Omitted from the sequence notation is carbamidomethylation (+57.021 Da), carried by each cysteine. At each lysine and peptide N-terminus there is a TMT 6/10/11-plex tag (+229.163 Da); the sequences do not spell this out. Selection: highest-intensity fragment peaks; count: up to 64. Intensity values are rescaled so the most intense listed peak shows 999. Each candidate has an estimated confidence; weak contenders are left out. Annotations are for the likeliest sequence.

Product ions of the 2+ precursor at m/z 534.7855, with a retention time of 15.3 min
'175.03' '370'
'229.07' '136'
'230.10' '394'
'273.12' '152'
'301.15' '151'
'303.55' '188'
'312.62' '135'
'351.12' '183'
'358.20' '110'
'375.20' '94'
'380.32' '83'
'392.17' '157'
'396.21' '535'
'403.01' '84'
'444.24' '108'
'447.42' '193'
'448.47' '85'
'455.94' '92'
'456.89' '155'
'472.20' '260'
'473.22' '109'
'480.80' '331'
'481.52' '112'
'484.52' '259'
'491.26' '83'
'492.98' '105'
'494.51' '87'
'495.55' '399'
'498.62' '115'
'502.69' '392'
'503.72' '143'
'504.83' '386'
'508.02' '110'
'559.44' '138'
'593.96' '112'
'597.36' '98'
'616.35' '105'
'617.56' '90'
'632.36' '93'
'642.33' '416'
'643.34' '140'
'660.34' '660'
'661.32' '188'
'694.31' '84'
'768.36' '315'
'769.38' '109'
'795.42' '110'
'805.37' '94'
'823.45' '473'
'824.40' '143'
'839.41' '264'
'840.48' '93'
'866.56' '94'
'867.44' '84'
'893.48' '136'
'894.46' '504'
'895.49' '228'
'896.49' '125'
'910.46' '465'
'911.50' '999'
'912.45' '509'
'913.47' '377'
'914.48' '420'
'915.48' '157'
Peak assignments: 175.03 y1 +R; 597.36 y5; 768.36 y7 +GN; 301.15 b1 +A; 358.20 b2 +G; 472.20 b3 +N; 559.44 b4 +S; 660.34 b5 +T; 823.45 b6 +Y; 894.46 b7 +A; 392.17 y3-NH3; 694.31 y6-NH3; 642.33 b5-H2O; 805.37 b6-H2O; 273.12 a1; 444.24 a3; 632.36 a5; 795.42 a6; 473.22 b3 isotope; 661.32 b5 isotope; 769.38 y7 isotope; 824.40 b6 isotope; 895.49 b7 isotope
Call: AGNSTYAR
Est. probability: 99%
Theoretical neutral mass: 1067.5563 Da
Mass error: +0.2 ppm

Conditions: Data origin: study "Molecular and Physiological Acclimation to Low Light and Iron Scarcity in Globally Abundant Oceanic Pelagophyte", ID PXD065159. The material is from Pelagomonas calceolata. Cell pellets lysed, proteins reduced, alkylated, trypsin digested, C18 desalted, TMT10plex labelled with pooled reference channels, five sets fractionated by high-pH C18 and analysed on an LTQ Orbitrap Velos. The sample: strain: CCMP1756; material: cells; medium: Aquil synthetic seawater; mixed conditions: iron replete, deplete and resupply at high and low light, day and night, plus pooled reference; fraction: 9. The protein sample was treated with trypsin for digestion. The instrument in this experiment was LTQ Orbitrap Velos; ions were fragmented by CID. Fragment tolerance: 0.5 m/z.